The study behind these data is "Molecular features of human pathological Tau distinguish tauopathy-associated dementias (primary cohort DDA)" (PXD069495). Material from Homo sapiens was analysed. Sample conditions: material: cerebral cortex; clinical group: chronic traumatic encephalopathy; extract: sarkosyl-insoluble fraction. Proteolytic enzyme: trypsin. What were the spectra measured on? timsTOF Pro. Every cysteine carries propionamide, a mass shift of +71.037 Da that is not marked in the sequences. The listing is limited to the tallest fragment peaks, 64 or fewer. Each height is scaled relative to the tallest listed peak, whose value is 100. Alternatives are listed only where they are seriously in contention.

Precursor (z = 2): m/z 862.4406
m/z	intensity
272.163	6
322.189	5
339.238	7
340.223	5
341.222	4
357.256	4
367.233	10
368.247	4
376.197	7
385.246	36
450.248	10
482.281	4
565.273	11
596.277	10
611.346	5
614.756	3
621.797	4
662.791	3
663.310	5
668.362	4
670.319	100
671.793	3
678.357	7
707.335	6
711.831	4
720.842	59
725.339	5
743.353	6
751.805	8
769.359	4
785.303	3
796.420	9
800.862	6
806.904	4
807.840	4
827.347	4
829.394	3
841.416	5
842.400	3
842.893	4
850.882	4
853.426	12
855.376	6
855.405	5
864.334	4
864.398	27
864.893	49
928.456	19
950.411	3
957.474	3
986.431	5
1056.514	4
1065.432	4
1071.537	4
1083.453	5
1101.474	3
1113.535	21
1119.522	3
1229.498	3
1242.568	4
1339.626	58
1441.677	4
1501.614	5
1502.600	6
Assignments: no ion series assigned
Putative peptide: unknown
Measured neutral mass: 1722.867 Da